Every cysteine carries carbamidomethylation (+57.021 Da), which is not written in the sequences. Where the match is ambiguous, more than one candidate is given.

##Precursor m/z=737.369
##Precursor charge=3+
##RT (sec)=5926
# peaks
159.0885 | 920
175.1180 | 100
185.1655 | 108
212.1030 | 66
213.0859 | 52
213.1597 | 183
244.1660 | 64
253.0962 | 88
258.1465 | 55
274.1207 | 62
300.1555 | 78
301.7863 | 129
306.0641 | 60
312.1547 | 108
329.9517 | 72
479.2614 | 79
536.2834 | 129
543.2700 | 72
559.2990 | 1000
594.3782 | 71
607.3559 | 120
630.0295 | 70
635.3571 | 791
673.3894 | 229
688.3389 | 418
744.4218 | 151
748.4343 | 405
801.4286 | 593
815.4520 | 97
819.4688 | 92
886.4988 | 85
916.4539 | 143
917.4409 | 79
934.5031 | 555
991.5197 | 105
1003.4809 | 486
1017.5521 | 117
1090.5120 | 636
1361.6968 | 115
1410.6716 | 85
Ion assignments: 175.1180 (y1); 185.1655 (internal-VL-CO); 213.1597 (internal-VL); 253.0962 (b2); 274.1207 (internal-WS); 300.1555 (internal-LAD); 479.2614 (b4); 536.2834 (b5); 559.2990 (y4); 607.3559 (a6); 635.3571 (b6); 688.3389 (y5); 748.4343 (b7); 801.4286 (y6); 819.4688 (b8); 916.4539 (y7); 934.5031 (b9); 1003.4809 (y8); 1090.5120 (y9)
Proposed peptide: HDLLGVLADWSSDIEPTWR
Certainty: 99%
Bonds covered: 14 of 18
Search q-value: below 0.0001
Order taken from the database: H1-D2, P16-W18

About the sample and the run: Source species: Sordaria macrospora. Sample conditions: strain: R19027 (wild type); genotype: wild type; genome: PRJNA391581; material: mycelium; time: 7 days; medium: BMM liquid medium; method: trypsin digestion, pH 8. Cleaved with trypsin.